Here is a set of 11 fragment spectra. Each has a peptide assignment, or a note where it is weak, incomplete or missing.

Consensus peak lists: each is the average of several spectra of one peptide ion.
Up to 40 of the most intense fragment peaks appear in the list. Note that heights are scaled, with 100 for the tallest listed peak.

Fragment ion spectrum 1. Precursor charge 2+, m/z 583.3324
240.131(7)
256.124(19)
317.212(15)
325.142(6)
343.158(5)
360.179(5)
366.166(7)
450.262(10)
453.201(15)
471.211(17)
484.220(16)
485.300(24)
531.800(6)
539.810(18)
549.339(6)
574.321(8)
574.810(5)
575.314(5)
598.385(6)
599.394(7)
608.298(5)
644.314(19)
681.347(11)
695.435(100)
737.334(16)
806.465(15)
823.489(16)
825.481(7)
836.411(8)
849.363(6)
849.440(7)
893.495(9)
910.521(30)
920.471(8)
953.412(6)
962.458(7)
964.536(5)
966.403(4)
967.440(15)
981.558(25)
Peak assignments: y3 +AVK (317.212); y5 +PA (485.300); y6 +L (598.385); y7 +P (695.435); y8 +Q (823.489); y9 +S (910.521); y10 +A (981.558); y11++ +P (539.810); b3 +SPA (256.124); b4 +S (343.158); b5 +Q (471.211); b7 +PL (681.347); b9 +PA (849.440); b10 +A (920.471); y8-NH3 (806.465); y9-NH3 (893.495); y10-NH3 (964.536); b4-H2O (325.142); b5-H2O (453.201); prec-H2O++ (574.321); prec-NH3++ (574.810); PAA internal (240.131); PLPAA internal (450.262); PLPAAV internal (549.339); prec-NH3++ M+1 (575.314)
Possible peptides:
#1 SPASQPLPAAVK (firm)
Order taken from the database: P8-A9, V11-K12

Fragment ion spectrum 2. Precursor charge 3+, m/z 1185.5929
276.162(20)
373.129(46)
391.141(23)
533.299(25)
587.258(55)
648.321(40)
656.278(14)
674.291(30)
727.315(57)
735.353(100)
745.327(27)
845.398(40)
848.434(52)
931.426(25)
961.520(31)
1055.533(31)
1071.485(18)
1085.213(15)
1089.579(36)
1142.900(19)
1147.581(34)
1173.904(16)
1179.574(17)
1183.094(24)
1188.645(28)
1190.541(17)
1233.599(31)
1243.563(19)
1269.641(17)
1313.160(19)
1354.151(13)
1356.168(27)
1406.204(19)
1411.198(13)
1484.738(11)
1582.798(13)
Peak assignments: y2 +TR (276.162); y5 +GTV (533.299); y6 +D (648.321); y7 +S (735.353); y8 +L (848.434); y9 +L (961.520); y10 +Q (1089.579); y11 +V (1188.645); y21++ (1147.581); y22++ +A (1183.094); y26++ (1356.168); y29++ +SAV (1484.738); y31++ +PV (1582.798); b4 (391.141); b6 +PV (587.258); b7 +S (674.291); b8 +A (745.327); b10 +VS (931.426); b13 +SAT (1190.541); b27++ (1354.151); b4-H2O (373.129); b7-H2O (656.278); b8-H2O (727.315); b12-H2O (1071.485); b14-H2O (1243.563); prec-H2O+++ (1179.574)
Possible peptides:
#1 [+42.0106]-SSSSPVSAVSSATAPHVVDDC[+57.0215]LGIVQLLSDGTVTR (good)
Order taken from the database: S1-S4, P5-V6, S11-T13, P15-I24, G31-V33, T34-R35

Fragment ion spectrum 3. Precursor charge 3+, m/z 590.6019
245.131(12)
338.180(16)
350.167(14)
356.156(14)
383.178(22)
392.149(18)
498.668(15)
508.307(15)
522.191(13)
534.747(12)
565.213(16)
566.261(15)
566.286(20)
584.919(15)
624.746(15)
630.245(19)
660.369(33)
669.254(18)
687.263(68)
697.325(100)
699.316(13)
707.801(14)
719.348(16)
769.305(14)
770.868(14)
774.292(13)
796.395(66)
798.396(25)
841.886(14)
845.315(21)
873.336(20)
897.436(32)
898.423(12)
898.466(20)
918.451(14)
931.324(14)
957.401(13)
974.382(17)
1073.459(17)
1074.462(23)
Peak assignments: y2 +YR (338.180); y4 +LD (566.286); y5 +M (697.325); y6 +V (796.395); y7 +T (897.436); b6 (630.245); b7 +G (687.263); b8 +W (873.336); b9 +T (974.382); b10 +V (1073.459); b7-H2O (669.254); b13-H2O++ (707.801); prec-NH3+++ (584.919); ML internal (245.131)
Possible peptides:
#1 RADDGN[+0.9840]GWTVMLDYR (firm)
Order taken from the database: R1-N6, L12-D13, Y14-R15

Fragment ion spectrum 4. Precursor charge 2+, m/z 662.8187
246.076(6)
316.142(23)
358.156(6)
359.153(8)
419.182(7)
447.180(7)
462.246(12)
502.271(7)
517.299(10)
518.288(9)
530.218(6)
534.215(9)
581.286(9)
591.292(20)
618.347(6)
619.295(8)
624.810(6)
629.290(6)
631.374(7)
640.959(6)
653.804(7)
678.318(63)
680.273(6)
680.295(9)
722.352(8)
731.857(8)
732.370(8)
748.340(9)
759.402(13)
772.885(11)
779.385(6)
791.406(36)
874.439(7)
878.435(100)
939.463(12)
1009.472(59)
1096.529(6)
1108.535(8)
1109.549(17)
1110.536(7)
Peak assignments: y4 (462.246); y5 +E (591.292); y6 +S (678.318); y7 +I (791.406); y8 +S (878.435); y9 +M (1009.472); y10 +V (1108.535); b3 +TDV (316.142); b4 +M (447.180); b5 +S (534.215); b6-H2O (629.290); a4 (419.182); prec-H2O++ (653.804)
Possible peptides:
#1 TDVMSISESLDK (firm)
Order taken from the database: T1-D2, S9-K12

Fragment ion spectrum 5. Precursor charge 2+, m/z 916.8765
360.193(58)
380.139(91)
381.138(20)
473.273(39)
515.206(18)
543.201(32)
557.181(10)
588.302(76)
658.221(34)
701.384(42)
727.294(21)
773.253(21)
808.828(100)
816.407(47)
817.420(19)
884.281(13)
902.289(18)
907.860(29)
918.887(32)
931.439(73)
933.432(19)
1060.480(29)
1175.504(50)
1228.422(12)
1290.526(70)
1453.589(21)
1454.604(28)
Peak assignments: y3 +GQR (360.193); y4 +L (473.273); y5 +D (588.302); y6 +L (701.384); y7 +D (816.407); y8 +D (931.439); y9 +E (1060.480); y10 +D (1175.504); y11 +D (1290.526); y12 +Y (1453.589); y12++ (727.294); y13++ +Y (808.828); b3 +SEY (380.139); b4 +Y (543.201); b5 +D (658.221); b6 +D (773.253); b7 +E (902.289); b7-H2O (884.281); a4 (515.206); prec-H2O++ (907.860); YYDD internal (557.181); b3 M+1 (381.138); y7 M+1 (817.420); y12 M+1 (1454.604)
Possible peptides:
#1 SEYYDDEDDLDLGQR (firm)
Order taken from the database: S1-E2, G13-R15

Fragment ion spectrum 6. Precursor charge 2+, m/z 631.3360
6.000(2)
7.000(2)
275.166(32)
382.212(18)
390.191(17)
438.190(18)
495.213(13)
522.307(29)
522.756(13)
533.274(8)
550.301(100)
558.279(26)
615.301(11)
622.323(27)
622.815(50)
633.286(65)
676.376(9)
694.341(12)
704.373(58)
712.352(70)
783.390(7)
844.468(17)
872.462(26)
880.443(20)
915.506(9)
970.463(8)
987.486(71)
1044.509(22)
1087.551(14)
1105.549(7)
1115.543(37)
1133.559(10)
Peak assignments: y3 +GAK (275.166); y4 +D (390.191); y6 +PA (558.279); y7 +G (615.301); y8 +P (712.352); y9 +A (783.390); y10 +P (880.443); y13 +GPA (1105.549); b4 (382.212); b6 +PA (550.301); b8 +PG (704.373); b10 +PA (872.462); b11 +D (987.486); b12 +G (1044.509); b12++ (522.756); b13 +A (1115.543); y8-H2O (694.341); b6-NH3 (533.274); b11-NH3 (970.463); a6 (522.307); a8 (676.376); a10 (844.468); a13 (1087.551); prec-H2O++ (622.323); prec-NH3++ (622.815); PGPAD internal (438.190); PGPADG internal (495.213)
Possible peptides:
#1 RGPAPAPGPADGAK (firm)
Order taken from the database: G2-A4, P9-A10

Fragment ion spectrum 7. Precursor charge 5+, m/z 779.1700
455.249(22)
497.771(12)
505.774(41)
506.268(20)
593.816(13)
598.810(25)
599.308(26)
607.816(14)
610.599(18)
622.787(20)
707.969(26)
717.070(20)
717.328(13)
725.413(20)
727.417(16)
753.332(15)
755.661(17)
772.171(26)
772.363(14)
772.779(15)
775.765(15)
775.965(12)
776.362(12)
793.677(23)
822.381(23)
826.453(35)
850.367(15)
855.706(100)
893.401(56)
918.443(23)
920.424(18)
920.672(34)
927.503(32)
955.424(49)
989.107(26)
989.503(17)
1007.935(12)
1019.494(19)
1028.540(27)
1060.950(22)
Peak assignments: y8 (918.443); y9 +T (1019.494); y13++ (753.332); y18++ (1007.935); y20+++ +LH (755.661); y21+++ +N (793.677); y22+++ +W (855.706); y23+++ +I (893.401); y24+++ +W (955.424); y25+++ +T (989.107); b10 (1028.540); b11++ +W (607.816); b9-H2O++ (455.249); b10-H2O++ (505.774); b11-H2O++ (598.810); b11-NH3++ (599.308); prec-NH3^5 (775.765); b10-H2O++ M+1 (506.268); prec-NH3^5 M+1 (775.965)
Possible peptides:
#1 [+42.0106]-TIAKGPDTTTWIWNLHADAHDFDSHTGDLEEISR (fair)
#2 TIAK[+42.0106]GPDTTTWIWNLHADAHDFDSHTGDLEEISR (speculative)
The site of the modification is ambiguous.

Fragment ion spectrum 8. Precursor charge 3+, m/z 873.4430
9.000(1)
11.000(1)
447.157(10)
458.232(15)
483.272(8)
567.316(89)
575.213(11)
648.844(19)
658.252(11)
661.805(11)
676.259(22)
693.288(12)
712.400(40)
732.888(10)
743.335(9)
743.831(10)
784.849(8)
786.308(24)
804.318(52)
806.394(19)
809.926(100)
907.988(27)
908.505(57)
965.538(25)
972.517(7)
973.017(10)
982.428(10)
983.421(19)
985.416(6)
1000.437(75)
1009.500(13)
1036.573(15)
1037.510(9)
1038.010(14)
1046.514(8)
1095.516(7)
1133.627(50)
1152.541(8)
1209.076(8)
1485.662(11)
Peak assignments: y7 (712.400); y9 +PV (908.505); y10 +G (965.538); y10++ (483.272); y11 +A (1036.573); y12 +P (1133.627); y12++ (567.316); y13++ +Y (648.844); y15++ +PA (732.888); y17++ +PG (809.926); y19++ +PV (907.988); b4 (447.157); b5 +Q (575.213); b6 +T (676.259); b7 +Q (804.318); b9 +PV (1000.437); b14 (1485.662); b6-H2O (658.252); b7-H2O (786.308); b9-H2O (982.428); b9-NH3 (983.421)
Possible peptides:
#1 SC[+57.0215]AQQTQPVPGPAYPAGPVPAQAAVR (good)
Order taken from the database: S1-Q4, P8-V9, P10-G11, P12-A13, P18-V19, P20-R26

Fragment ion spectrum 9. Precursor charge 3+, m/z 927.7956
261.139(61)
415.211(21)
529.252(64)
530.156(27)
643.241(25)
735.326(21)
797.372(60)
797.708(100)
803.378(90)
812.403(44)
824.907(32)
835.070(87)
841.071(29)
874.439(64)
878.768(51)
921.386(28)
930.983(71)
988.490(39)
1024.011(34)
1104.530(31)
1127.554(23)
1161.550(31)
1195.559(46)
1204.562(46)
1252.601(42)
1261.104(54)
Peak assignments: y2 +LE (261.139); y6 (735.326); y8 +DA (921.386); y11 +AVI (1204.562); b4 (415.211); b5 +N (529.252); b17++ (824.907); b18++ +V (874.439); b19++ +I (930.983); b20++ +D (988.490); b21++ +A (1024.011); b25++ (1261.104); b24-H2O++ (1195.559); b25-NH3++ (1252.601)
Possible peptides:
#1 TLEANPSGQTILGSHAAVIDAC[+57.0215]NSLLE (good)
Order taken from the database: T1-A4, P6-A16, C22-L25, L26-E27

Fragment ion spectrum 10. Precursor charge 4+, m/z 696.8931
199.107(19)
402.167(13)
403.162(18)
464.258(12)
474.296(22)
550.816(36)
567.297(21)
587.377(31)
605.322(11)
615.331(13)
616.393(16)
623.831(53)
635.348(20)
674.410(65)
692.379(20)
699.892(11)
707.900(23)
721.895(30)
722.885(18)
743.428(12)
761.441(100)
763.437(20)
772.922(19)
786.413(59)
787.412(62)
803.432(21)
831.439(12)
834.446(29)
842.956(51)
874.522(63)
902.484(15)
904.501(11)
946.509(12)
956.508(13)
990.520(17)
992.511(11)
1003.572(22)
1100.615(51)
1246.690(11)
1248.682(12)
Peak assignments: y4 (474.296); y5 +L (587.377); y6 +S (674.410); y7 +S (761.441); y8 +I (874.522); y9 +E (1003.572); y10 +P (1100.615); y10++ (550.816); b11++ (567.297); b12++ +L (623.831); b14++ +PV (721.895); b15++ +E (786.413); b16++ +L (842.956); y7-H2O (743.428); b12-NH3++ (615.331); b16-NH3++ (834.446); prec-H2O++++ (692.379)
Possible peptides:
#1 SSKPPSLDAHLLPVELPEISSLIVSR (good)
Order taken from the database: S1-L11, P13-V14, I23-R26

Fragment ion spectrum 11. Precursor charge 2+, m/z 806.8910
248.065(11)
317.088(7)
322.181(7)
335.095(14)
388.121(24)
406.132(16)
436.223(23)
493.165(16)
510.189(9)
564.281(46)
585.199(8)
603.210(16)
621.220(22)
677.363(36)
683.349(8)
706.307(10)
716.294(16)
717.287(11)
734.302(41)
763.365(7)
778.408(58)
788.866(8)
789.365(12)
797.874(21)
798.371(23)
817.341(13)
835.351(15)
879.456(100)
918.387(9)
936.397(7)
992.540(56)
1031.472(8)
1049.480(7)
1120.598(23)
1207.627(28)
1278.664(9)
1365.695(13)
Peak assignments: y2 +FR (322.181); y3 +N (436.223); y4 +Q (564.281); y5 +L (677.363); y6 +T (778.408); y7 +T (879.456); y8 +L (992.540); y9 +Q (1120.598); y10 +S (1207.627); y11 +A (1278.664); y12 +S (1365.695); y12++ (683.349); y13++ +C[+57.0215] (763.365); b2 +SC[+57.0215] (248.065); b3 +S (335.095); b4 +A (406.132); b5 +S (493.165); b6 +Q (621.220); b7 +L (734.302); b8 +T (835.351); b9 +T (936.397); b10 +L (1049.480); b3-H2O (317.088); b4-H2O (388.121); b6-H2O (603.210); b7-H2O (716.294); b8-H2O (817.341); b9-H2O (918.387); b10-H2O (1031.472); a7 (706.307); prec-H2O++ (797.874); prec-NH3++ (798.371); b7-H2O M+1 (717.287)
Possible peptides:
#1 SC[+57.0215]SASQLTTLQNFR (firm)
Order taken from the database: F13-R14

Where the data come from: The sample analysed here came from Zea mays. Dissociation method: CID.